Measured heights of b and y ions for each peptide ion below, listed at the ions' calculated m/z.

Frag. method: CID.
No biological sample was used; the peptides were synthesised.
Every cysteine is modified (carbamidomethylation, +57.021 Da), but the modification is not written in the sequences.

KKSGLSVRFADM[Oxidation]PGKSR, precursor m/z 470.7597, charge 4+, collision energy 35
[149.76, 1] y(4)+++
[172.12, 1] b(5)+++
[175.12, 14] y(1)
[182.11, 2] y(5)+++
[201.13, 5] b(6)+++
[201.13, 5] b(4)++
[224.14, 2] y(4)++
[231.12, 3] y(6)+++
[234.15, 1] b(7)+++
[257.20, 13] b(2)
[262.15, 27] y(2)
[269.47, 3] y(7)+++
[272.66, 96] y(5)++
[286.18, 2] b(8)+++
[293.14, 4] y(8)+++
[301.19, 14] b(6)++
[335.21, 3] b(9)+++
[342.17, 6] y(9)+++
[344.23, 4] b(3)
[346.18, 203] y(6)++
[390.25, 27] y(3)
[394.20, 4] y(10)+++
[397.23, 13] b(11)+++
[401.25, 6] b(4)
[427.22, 20] y(11)+++
[428.77, 12] b(8)++
[439.21, 59] y(8)++
[446.24, 78] b(12)+++
[447.27, 62] y(4)
[456.23, 44] y(12)+++
[478.59, 6] b(13)+++
[493.93, 21] y(13)+++
[497.60, 5] b(14)+++
[502.31, 7] b(9)++
[512.94, 70] y(14)+++
[514.33, 19] b(5)
[537.82, 26] b(10)++
[540.30, 15] b(15)+++
[541.95, 536] y(15)+++
[544.32, 116] y(5)
[569.31, 19] b(16)+++
[584.65, 1000] y(16)+++
[590.80, 10] y(10)++
[595.34, 279] b(11)++
[601.37, 14] b(6)
[640.33, 35] y(11)++
[668.86, 61] b(12)++
[683.85, 54] y(12)++
[691.36, 21] y(6)
[700.44, 2] b(7)
[717.38, 1] b(13)++
[740.39, 11] y(13)++
[745.89, 6] b(14)++
[768.90, 33] y(14)++
[806.38, 2] y(7)
[812.42, 80] y(15)++
[853.46, 1] b(16)++
[856.54, 1] b(8)
[876.46, 1] y(16)++
[877.42, 1] y(8)
[1003.60, 1] b(9)
[1024.49, 1] y(9)
[1189.67, 1] b(11)

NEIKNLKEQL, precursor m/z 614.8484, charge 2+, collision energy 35
[244.09, 545] b(2)
[260.16, 126] y(2)
[300.16, 9] b(5)++
[357.18, 836] b(3)
[389.20, 84] y(3)
[420.75, 12] b(7)++
[436.76, 134] y(7)++
[485.27, 200] b(4)
[493.31, 805] y(8)++
[517.30, 434] y(4)
[549.30, 597] b(9)++
[599.31, 144] b(5)
[630.38, 175] y(5)
[712.40, 420] b(6)
[744.43, 878] y(6)
[840.49, 284] b(7)
[872.52, 1000] y(7)
[969.54, 289] b(8)
[985.60, 471] y(8)
[1097.59, 15] b(9)
[1114.65, 3] y(9)

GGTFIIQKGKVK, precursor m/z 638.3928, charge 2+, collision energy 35
[216.10, 50] b(3)
[246.18, 135] y(2)
[344.23, 20] y(6)++
[363.17, 140] b(4)
[374.28, 67] y(3)
[400.77, 27] y(7)++
[423.25, 1] b(8)++
[431.30, 384] y(4)
[451.76, 5] b(9)++
[457.31, 73] y(8)++
[476.25, 222] b(5)
[515.81, 115] b(10)++
[530.85, 330] y(9)++
[559.39, 271] y(5)
[565.34, 789] b(11)++
[581.37, 182] y(10)++
[589.33, 142] b(6)
[609.88, 239] y(11)++
[687.45, 363] y(6)
[717.39, 80] b(7)
[800.54, 1000] y(7)
[845.49, 68] b(8)
[902.51, 131] b(9)
[913.62, 400] y(8)
[1030.60, 259] b(10)
[1060.69, 63] y(9)
[1129.67, 265] b(11)
[1161.74, 3] y(10)

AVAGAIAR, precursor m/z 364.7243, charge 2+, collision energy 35
[171.11, 336] b(2)
[175.12, 40] y(1)
[242.15, 111] b(3)
[244.15, 13] y(5)++
[246.16, 39] y(2)
[279.67, 91] y(6)++
[299.17, 44] b(4)
[329.21, 37] y(7)++
[359.24, 114] y(3)
[370.21, 15] b(5)
[430.28, 61] y(4)
[483.29, 34] b(6)
[487.30, 215] y(5)
[554.33, 28] b(7)
[558.34, 1000] y(6)
[657.40, 4] y(7)

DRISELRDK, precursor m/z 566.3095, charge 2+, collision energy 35
[262.14, 14] y(2)
[266.17, 1] y(4)++
[272.14, 39] b(2)
[301.15, 2] b(5)++
[374.20, 3] y(6)++
[385.22, 25] b(3)
[418.24, 10] y(3)
[430.75, 6] y(7)++
[435.74, 337] b(7)++
[472.25, 42] b(4)
[493.26, 816] b(8)++
[508.80, 1000] y(8)++
[531.32, 263] y(4)
[601.29, 338] b(5)
[660.37, 10] y(5)
[714.38, 37] b(6)
[747.40, 31] y(6)
[860.48, 78] y(7)
[870.48, 20] b(7)
[985.51, 6] b(8)

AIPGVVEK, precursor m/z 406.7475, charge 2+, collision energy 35
[147.11, 11] y(1)
[185.13, 230] b(2)
[266.16, 1] y(5)++
[276.16, 2] y(2)
[282.18, 13] b(3)
[314.69, 1000] y(6)++
[339.20, 1] b(4)
[371.23, 4] y(7)++
[375.22, 2] y(3)
[438.27, 2] b(5)
[474.29, 1] y(4)
[531.31, 15] y(5)
[537.34, 1] b(6)
[628.37, 876] y(6)
[666.38, 13] b(7)
[741.45, 1] y(7)

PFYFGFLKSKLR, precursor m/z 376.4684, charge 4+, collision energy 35
[139.44, 1] y(3)+++
[144.61, 15] y(2)++
[168.45, 1] y(4)+++
[175.12, 68] y(1)
[211.15, 5] y(5)+++
[245.13, 159] b(2)
[248.84, 94] y(6)+++
[252.17, 21] y(4)++
[288.20, 106] y(2)
[297.86, 12] y(7)+++
[316.22, 259] y(5)++
[316.87, 468] y(8)+++
[365.89, 20] y(9)+++
[372.76, 1] y(6)++
[405.89, 9] b(10)+++
[408.19, 486] b(3)
[416.30, 54] y(3)
[443.58, 24] b(11)+++
[446.29, 1000] y(7)++
[500.77, 3] b(8)++
[503.33, 583] y(4)
[544.28, 10] b(9)++
[548.34, 278] y(9)++
[555.26, 226] b(4)
[608.33, 44] b(10)++
[612.28, 359] b(5)
[629.87, 75] y(10)++
[631.42, 73] y(5)
[744.51, 6] y(6)
[759.35, 45] b(6)
[872.43, 4] b(7)
[891.58, 1] y(7)
[1000.53, 1] b(8)

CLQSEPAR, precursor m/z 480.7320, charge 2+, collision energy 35
[175.12, 40] y(1)
[246.16, 352] y(2)
[274.12, 256] b(2)
[280.15, 3] y(5)++
[343.21, 401] y(3)
[344.17, 135] y(6)++
[402.18, 219] b(3)
[472.25, 1000] y(4)
[489.21, 17] b(4)
[559.28, 491] y(5)
[618.26, 117] b(5)
[687.34, 636] y(6)
[715.31, 2] b(6)
[786.35, 27] b(7)
[800.43, 12] y(7)

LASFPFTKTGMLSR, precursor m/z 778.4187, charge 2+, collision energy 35
[262.15, 33] y(2)
[272.16, 71] b(3)
[375.24, 75] y(3)
[396.72, 44] y(7)++
[419.23, 41] b(4)
[446.75, 63] b(8)++
[447.25, 36] y(8)++
[497.27, 133] b(9)++
[506.28, 78] y(4)
[516.28, 49] b(5)
[563.30, 160] y(5)
[569.31, 754] y(10)++
[591.30, 39] b(11)++
[642.84, 330] y(11)++
[663.35, 71] b(6)
[664.34, 312] y(6)
[686.36, 642] y(12)++
[691.36, 95] b(13)++
[721.88, 459] y(13)++
[764.40, 195] b(7)
[792.44, 181] y(7)
[892.49, 57] b(8)
[893.49, 267] y(8)
[993.54, 58] b(9)
[1040.56, 106] y(9)
[1050.56, 50] b(10)
[1137.61, 1000] y(10)
[1181.60, 36] b(11)
[1284.68, 33] y(11)
[1294.69, 16] b(12)
[1371.71, 60] y(12)
[1381.72, 42] b(13)
[1442.75, 2] y(13)

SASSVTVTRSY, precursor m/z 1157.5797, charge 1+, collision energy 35
[425.21, 77] y(3)
[432.21, 31] b(5)
[526.26, 106] y(4)
[533.26, 90] b(6)
[625.33, 97] y(5)
[632.33, 67] b(7)
[726.38, 120] y(6)
[733.37, 46] b(8)
[825.45, 172] y(7)
[889.47, 1000] b(9)
[912.48, 188] y(8)
[976.51, 564] b(10)
[999.51, 126] y(9)
[1070.55, 29] y(10)

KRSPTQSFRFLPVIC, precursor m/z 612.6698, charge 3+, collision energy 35
[179.05, 98] y(1)
[235.15, 1] b(4)++
[285.20, 2] b(2)
[285.67, 2] b(5)++
[292.13, 221] y(2)
[349.70, 2] b(6)++
[372.24, 1] b(3)
[391.20, 5] y(3)
[393.22, 2] b(7)++
[452.76, 1] y(7)++
[466.75, 4] b(8)++
[469.29, 2] b(4)
[488.25, 177] y(4)
[526.29, 4] y(8)++
[544.80, 22] b(9)++
[569.81, 17] y(9)++
[570.34, 9] b(5)
[601.34, 11] y(5)
[618.34, 5] b(10)++
[674.88, 305] b(11)++
[684.36, 3] y(11)++
[698.39, 3] b(6)
[723.40, 22] b(12)++
[732.89, 7] y(12)++
[748.41, 8] y(6)
[772.94, 1000] b(13)++
[776.40, 6] y(13)++
[785.43, 3] b(7)
[829.48, 924] b(14)++
[854.45, 11] y(14)++
[904.51, 4] y(7)
[932.49, 1] b(8)
[1051.58, 1] y(8)
[1088.60, 1] b(9)
[1138.61, 2] y(9)
[1266.67, 1] y(10)